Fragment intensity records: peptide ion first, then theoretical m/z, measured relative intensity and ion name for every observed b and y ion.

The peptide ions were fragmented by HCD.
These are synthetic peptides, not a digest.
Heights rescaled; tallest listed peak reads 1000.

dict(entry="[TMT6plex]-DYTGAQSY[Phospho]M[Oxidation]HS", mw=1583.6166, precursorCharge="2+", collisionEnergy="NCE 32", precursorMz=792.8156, mz=np.array([1342.52,1195.49,952.46,865.43,740.29,737.37,720.21,666.33,633.17,609.31,390.14,345.20,243.11]), I=np.array([300,140,110,440,220,310,60,110,100,80,210,100,1000]), ion=["b9","b8","b7","b6","b10^2+","b5","y5","b4","y4","b3","y3","b1","y2"])

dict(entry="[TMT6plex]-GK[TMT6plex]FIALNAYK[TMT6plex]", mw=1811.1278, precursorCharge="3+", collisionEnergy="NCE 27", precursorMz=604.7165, mz=np.array([975.64,908.54,837.50,724.42,718.94,637.41,610.38,601.89,544.87,539.34,488.32,452.80,419.26,396.26,376.28,362.71,322.73,287.19,270.17]), I=np.array([30,110,100,280,110,550,210,550,1000,440,950,670,20,170,290,30,60,10,10]), ion=["b5","y6","y5","y4","b9^2+","b8^2+","y3","b7^2+","b6^2+","y2","b5^2+","b4^2+","y5^2+","b3^2+","y1","y4^2+","b2^2+","b1","y2^2+"])

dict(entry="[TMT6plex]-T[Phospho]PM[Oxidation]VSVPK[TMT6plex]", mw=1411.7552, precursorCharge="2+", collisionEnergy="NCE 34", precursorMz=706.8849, mz=np.array([1002.59,940.44,905.53,758.50,754.34,659.43,572.40,501.80,473.33,411.18,376.28]), I=np.array([300,20,20,70,20,180,100,20,1000,890,60]), ion=["y7","b6","y6","y5","b4","y4","y3","y7^2+","y2","b1","y1"])

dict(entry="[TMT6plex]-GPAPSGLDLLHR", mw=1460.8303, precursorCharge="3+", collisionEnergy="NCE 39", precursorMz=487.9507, mz=np.array([1007.56,924.50,910.51,823.48,766.46,696.39,653.37,639.37,538.35,504.29,455.28,425.26,384.24,327.19,312.18,287.19,269.68,213.13,175.12,156.59]), I=np.array([20,70,140,110,40,250,300,80,250,10,1000,180,50,30,140,190,20,10,200,10]), ion=["y9","b8","y8","y7","y6","b6","y5","b5","y4","y9^2+","b3","y3","b2","y5^2+","y2","b1","y4^2+","y3^2+","y1","y2^2+"])

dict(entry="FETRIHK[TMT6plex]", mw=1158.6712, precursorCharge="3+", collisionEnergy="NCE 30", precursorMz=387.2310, mz=np.array([647.35,626.42,534.27,513.33,506.81,442.29,391.76,376.28,313.71,277.12,267.64,257.17]), I=np.array([20,60,40,110,1000,980,50,250,30,40,10,90]), ion=["b5","y3","b4","y2","y6^2+","y5^2+","y4^2+","y1","y3^2+","b2","b4^2+","y2^2+"])

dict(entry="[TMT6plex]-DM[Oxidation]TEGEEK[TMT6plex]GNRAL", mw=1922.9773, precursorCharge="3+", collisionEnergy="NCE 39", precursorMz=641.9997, mz=np.array([1202.67,1016.60,908.39,790.40,783.38,726.36,722.32,716.88,697.85,666.36,601.84,593.28,573.33,530.30,508.81,492.23,473.28,444.28,359.24,345.20,203.14,132.10]), I=np.array([22,22,33,33,43,22,54,207,54,1000,620,54,43,163,359,54,43,359,54,543,87,109]), ion=["y9","y7","b6","y12^2+","b10^2+","b9^2+","b4","y11^2+","b8^2+","y10^2+","y9^2+","b3","y8^2+","y5","y7^2+","b2","y4","y6^2+","y3","b1","y2","y1"])